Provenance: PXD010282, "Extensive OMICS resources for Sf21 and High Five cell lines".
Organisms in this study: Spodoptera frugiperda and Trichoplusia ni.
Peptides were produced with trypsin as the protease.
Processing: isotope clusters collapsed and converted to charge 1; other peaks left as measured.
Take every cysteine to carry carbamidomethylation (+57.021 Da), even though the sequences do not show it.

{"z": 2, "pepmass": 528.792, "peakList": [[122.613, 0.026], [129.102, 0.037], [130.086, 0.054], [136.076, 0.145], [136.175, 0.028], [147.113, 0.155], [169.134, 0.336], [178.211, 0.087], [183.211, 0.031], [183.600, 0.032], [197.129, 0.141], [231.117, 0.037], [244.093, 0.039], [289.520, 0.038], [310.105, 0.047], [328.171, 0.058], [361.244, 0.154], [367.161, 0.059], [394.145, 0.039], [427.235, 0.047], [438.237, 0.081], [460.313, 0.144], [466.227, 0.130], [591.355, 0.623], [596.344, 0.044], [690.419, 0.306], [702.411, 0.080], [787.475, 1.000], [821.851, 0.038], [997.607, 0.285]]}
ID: [Gln->pyro-Glu]-QSAPVMVTIK, high
Mods: cyclisation to pyroglutamate on the N-terminus
Monoisotopic mass: 1055.5685 Da
Intensity explained: 78%
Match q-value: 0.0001
Residues whose order the peaks leave open: Q1-A3, T8-I9
Ion assignments:
y1	147.113
y3	361.244
y4	460.313
y5	591.355
y6	690.419
y7	787.475
b4	367.161
b5	466.227
y1-H2O	129.102
y1-NH3	130.086
a5	438.237
int PV-CO	169.134
int PV	197.129
int VM	231.117
int PVM	328.171
int PVMV	427.235